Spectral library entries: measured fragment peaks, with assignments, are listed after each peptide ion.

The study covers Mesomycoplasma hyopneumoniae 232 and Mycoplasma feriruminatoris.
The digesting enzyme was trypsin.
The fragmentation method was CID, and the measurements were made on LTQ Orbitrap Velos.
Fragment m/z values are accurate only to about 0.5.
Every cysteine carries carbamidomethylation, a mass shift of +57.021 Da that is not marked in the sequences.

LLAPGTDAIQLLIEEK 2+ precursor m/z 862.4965
371.12 ... 19
387.17 ... 25 "y3-H2O"
405.30 ... 23 "y3"
442.25 ... 14
518.31 ... 49 "y4"
519.39 ... 11 "y4 iso1"
555.28 ... 11
631.40 ... 32 "y5"
683.28 ... 16
705.13 ... 145 "y13-H2O++"
714.11 ... 999 "y13++"
715.07 ... 27
740.67 ... 41 "y14-H2O++"
744.56 ... 28 "y6"
749.63 ... 406 "y14++"
750.55 ... 11
796.52 ... 11
872.68 ... 41 "y7"
909.61 ... 19
985.67 ... 41 "y8"
986.72 ... 16 "y8 iso1"
1022.67 ... 22
1056.71 ... 44 "y9"
1057.71 ... 15 "y9 iso1"
1093.73 ... 12 "b11"
1151.69 ... 11
1171.87 ... 32 "y10"
1172.95 ... 10 "y10 iso1"
1206.89 ... 17
1207.87 ... 12
1272.84 ... 22 "y11"
1319.86 ... 12 "b13"
1320.91 ... 11 "b13 iso1"
1329.90 ... 20
1330.84 ... 16
1426.94 ... 97 "y13"
1427.91 ... 59 "y13 iso1"
1498.08 ... 12
P(correct): 0.99

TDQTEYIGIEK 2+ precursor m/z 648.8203
261.16 ... 104
276.17 ... 188 "y2"
345.19 ... 104 "b3"
370.28 ... 113
371.28 ... 137 "y3-H2O"
388.31 ... 78
389.25 ... 478 "y3"
390.16 ... 91 "y3 iso1"
446.29 ... 959 "y4"
447.34 ... 100 "y4 iso1"
502.35 ... 111
505.33 ... 98
523.07 ... 292
531.93 ... 999 "y9-H2O++"
535.44 ... 140
540.70 ... 205
557.34 ... 146 "b5-H2O"
559.37 ... 369 "y5"
560.52 ... 80 "y5 iso1"
575.27 ... 87 "b5"
589.54 ... 125
603.57 ... 79
613.36 ... 124
617.60 ... 108
618.51 ... 102
622.02 ... 334
720.52 ... 99
722.50 ... 643 "y6"
723.56 ... 140 "y6 iso1"
768.06 ... 87
802.38 ... 302
815.55 ... 79
833.43 ... 158 "b7-H2O"
851.48 ... 662 "y7"
852.53 ... 177 "y7 iso1"
952.58 ... 593 "y8"
953.59 ... 146 "y8 iso1"
1021.54 ... 106 "b9"
1063.62 ... 106 "y9-NH3"
1080.64 ... 142 "y9"
P(correct): 0.99

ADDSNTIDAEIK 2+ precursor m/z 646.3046
251.03 ... 236
276.12 ... 177
277.10 ... 118
356.19 ... 111
389.20 ... 126 "y3 or b4"
412.25 ... 132
471.43 ... 115
486.27 ... 254 "b5-NH3"
502.23 ... 815
503.23 ... 575
504.24 ... 619
506.90 ... 999
507.82 ... 133
515.32 ... 116
532.21 ... 298
533.24 ... 114
541.14 ... 191
544.49 ... 147
573.25 ... 295
575.29 ... 353 "y5"
588.52 ... 353
593.54 ... 165
601.95 ... 218
602.90 ... 165
604.38 ... 118 "b6"
610.47 ... 163
688.37 ... 274 "y6"
718.32 ... 113
759.33 ... 979
760.44 ... 379
761.37 ... 118
771.40 ... 129 "y7-H2O"
789.40 ... 484 "y7"
790.46 ... 214 "y7 iso1"
872.49 ... 107
903.51 ... 119 "y8"
969.44 ... 155
1012.58 ... 579
1013.53 ... 274
1015.54 ... 131
P(correct): 0.99

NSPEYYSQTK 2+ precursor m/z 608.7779
201.99 ... 14
411.14 ... 12 "b4-NH3"
463.21 ... 46 "y4"
499.26 ... 25 "y8-H2O++"
508.33 ... 999 "y8++"
509.16 ... 15
542.95 ... 29 "y9-H2O++"
551.67 ... 42 "y9++"
552.31 ... 24
556.38 ... 14
573.10 ... 17
574.16 ... 22 "b5-NH3"
577.40 ... 49
626.29 ... 59 "y5"
627.26 ... 20 "y5 iso1"
736.29 ... 13 "b6-H2O"
737.32 ... 16
754.33 ... 11 "b6"
789.33 ... 73 "y6"
790.34 ... 33 "y6 iso1"
918.39 ... 30 "y7"
919.43 ... 12 "y7 iso1"
1015.44 ... 181 "y8"
1016.43 ... 87 "y8 iso1"
1112.46 ... 14
P(correct): 0.99

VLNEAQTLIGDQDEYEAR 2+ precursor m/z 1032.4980
538.32 ... 48 "y4"
638.43 ... 29 "b6-NH3"
655.53 ... 23 "b6"
667.34 ... 56 "y5"
721.42 ... 24
739.48 ... 26 "b7-NH3"
753.43 ... 27
782.43 ... 46 "y6"
783.49 ... 23 "y6 iso1"
834.48 ... 44
835.45 ... 27
851.55 ... 64 "b8-H2O"
852.53 ... 92 "b8-NH3"
853.50 ... 41 "b8-NH3 iso1"
869.57 ... 76 "b8"
870.54 ... 35 "b8 iso1"
893.43 ... 28 "y7-NH3"
910.52 ... 105 "y7"
911.53 ... 45 "y7 iso1"
947.64 ... 28
964.63 ... 91 "b9-H2O"
965.58 ... 136 "b9-NH3"
966.54 ... 46 "b9-NH3 iso1"
982.61 ... 130 "b9"
983.60 ... 80 "b9 iso1"
1064.60 ... 29 "y9-H2O"
1082.52 ... 999 "y9"
1083.51 ... 446 "y9 iso1"
1084.53 ... 80
1195.59 ... 422 "y10"
1196.59 ... 221 "y10 iso1"
1197.59 ... 39
1308.64 ... 128 "y11"
1309.65 ... 58 "y11 iso1"
1409.72 ... 109 "y12"
1410.75 ... 76 "y12 iso1"
1520.82 ... 24 "y13-NH3"
1537.94 ... 51
1538.83 ... 26
1608.90 ... 25 "y14"
P(correct): 0.99